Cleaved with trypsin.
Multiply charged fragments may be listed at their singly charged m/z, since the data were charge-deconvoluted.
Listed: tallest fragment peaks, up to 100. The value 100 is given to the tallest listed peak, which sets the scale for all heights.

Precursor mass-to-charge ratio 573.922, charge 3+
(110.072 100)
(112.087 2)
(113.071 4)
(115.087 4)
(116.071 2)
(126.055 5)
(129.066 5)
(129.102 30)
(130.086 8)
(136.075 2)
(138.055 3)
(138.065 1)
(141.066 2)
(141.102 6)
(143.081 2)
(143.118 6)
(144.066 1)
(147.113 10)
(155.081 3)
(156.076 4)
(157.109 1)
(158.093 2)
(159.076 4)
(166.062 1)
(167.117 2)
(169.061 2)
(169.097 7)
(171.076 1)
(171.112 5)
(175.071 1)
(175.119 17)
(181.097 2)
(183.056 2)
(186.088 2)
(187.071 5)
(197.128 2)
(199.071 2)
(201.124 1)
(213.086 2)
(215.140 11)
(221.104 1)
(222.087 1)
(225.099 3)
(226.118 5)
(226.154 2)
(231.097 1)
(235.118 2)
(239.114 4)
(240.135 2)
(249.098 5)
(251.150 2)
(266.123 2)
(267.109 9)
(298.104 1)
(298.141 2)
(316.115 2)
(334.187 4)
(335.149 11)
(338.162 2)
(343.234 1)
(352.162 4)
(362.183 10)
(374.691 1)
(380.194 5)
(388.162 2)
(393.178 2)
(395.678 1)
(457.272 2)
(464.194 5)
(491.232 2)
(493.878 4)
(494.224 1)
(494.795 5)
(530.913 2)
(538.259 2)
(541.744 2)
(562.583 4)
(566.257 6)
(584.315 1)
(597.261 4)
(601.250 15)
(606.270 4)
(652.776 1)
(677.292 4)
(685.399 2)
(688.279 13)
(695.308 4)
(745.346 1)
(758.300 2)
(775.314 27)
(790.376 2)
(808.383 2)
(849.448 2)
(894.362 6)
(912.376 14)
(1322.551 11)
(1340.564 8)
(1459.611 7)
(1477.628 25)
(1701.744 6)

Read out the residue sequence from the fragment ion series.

Since the precursor at m/z 573.922 has charge 3+, its neutral mass is 1718.744 Da.

Reading the y ions from the C-terminus, with water plus a proton (19.018) as the start:
y1 175.119: +156.101 = R
y2 335.149: +160.030 = C(+57.02)
y3 464.194: +129.045 = E
y4 601.250: +137.056 = H
y5 688.279: +87.029 = S
y6 775.314: +87.035 = S
y7 912.376: +137.062 = H
y? 1340.564: +428.188 = a gap, not read here
y? 1477.628: +137.064 = H
Last y ion to whole peptide (MH+): 242.12 = a gap, perhaps E + L/I, or K + N

Here is the b series, read from the N-terminus and starting from a proton (1.007):
b? 380.194: +379.187 = a gap, not read here
b? 695.308: +315.114 = a gap, perhaps E + W
b? 808.383: +113.075 = L/I

Combined: {242.12}H{315.114}LHSSHEC[Carbamidomethyl]R. These steps give only the mass of each gap. Any L could be I.

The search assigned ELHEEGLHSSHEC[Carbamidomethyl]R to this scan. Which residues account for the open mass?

242.12 = EL (calculated 242.127)
315.114 = EEG (calculated 315.107)
Peptide mass: 1718.743 Da (calculated).

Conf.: 0.99
Interpreted peaks:
110.072	immonium H
112.087	immonium R-NH3
143.118	internal GL-CO
157.109	y1-H2O+
158.093	y1-NH3+
159.076	internal EG-CO
169.061	internal EG-H2O
171.112	internal GL
175.071	internal SS
175.119	y1+
187.071	internal EG
215.140	a2+
225.099	internal HS
239.114	internal HE-CO
249.098	internal HE-H2O
251.150	internal LH
267.109	internal HE
298.104	internal EEG-H2O
316.115	internal EEG
335.149	y2+
362.183	b3-H2O+
380.194	b3+
388.162	y6++
464.194	y3+
491.232	b4-H2O+
541.744	y9++
597.261	y10-H2O++
601.250	y4+
606.270	y10++
677.292	b6-H2O+
688.279	y5+
695.308	b6+
758.300	y6-NH3+
775.314	y6+
790.376	b7-H2O+
808.383	b7+
894.362	y7-H2O+
912.376	y7+
1322.551	y11-H2O+
1340.564	y11+
1459.611	y12-H2O+
1477.628	y12+